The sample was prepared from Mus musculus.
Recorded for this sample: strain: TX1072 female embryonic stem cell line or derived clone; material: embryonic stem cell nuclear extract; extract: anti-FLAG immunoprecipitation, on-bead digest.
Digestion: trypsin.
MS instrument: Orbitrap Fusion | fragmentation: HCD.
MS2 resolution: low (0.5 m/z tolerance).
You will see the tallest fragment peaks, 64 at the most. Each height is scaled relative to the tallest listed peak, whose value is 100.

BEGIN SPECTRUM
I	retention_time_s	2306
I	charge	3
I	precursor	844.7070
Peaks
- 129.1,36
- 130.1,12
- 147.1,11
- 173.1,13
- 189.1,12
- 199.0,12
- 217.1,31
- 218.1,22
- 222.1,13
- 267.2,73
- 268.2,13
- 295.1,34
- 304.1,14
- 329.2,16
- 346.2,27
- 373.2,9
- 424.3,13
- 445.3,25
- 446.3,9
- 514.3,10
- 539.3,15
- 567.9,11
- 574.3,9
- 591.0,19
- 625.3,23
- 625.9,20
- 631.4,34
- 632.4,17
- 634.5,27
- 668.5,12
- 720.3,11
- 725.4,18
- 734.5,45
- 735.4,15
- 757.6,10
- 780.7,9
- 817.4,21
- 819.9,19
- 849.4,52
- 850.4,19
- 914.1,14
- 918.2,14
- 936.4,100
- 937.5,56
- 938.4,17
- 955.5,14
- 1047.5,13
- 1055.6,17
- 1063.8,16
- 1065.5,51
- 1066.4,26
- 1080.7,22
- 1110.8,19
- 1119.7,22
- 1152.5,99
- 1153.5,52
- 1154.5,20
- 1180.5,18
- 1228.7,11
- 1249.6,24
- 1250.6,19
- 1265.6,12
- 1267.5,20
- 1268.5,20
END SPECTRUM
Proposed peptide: MYEDKPLSSESLSESDCGEVQAK
Reliability: confident
PTMs: none | Precursor mass error: -2.0 ppm | Bonds covered: 14 of 22 | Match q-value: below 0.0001 | Organism: Mus musculus | Stretches of unproven order: M1-Y2, K5-E10, D16-C17, Q21-A22
Assignments:
| m/z | ion |
|---|---|
| 129.1 | y1-H2O |
| 147.1 | y1 |
| 267.2 | a2 |
| 295.1 | b2 |
| 329.2 | y3-NH3 |
| 346.2 | y3 |
| 424.3 | b3 |
| 445.3 | y4 |
| 446.3 | y4 13C |
| 539.3 | b4 |
| 567.9 | y11-H2O++ |
| 574.3 | y5 |
| 591.0 | b10++ |
| 631.4 | y6 |
| 632.4 | y6 13C |
| 634.5 | b11++ |
| 725.4 | b13-H2O++ |
| 734.5 | y7 or b13++ |
| 849.4 | y8 |
| 850.4 | y8 13C |
| 936.4 | y9 |
| 937.5 | y9 13C |
| 1047.5 | y10-H2O |
| 1065.5 | y10 |
| 1066.4 | y10 13C |
| 1119.7 | y21++ |
| 1152.5 | y11 |
| 1153.5 | y11 13C |
| 1180.5 | b10 |
| 1249.6 | b11-H2O |
| 1250.6 | b11-H2O 13C |
| 1265.6 | y12 |
| 1267.5 | b11 |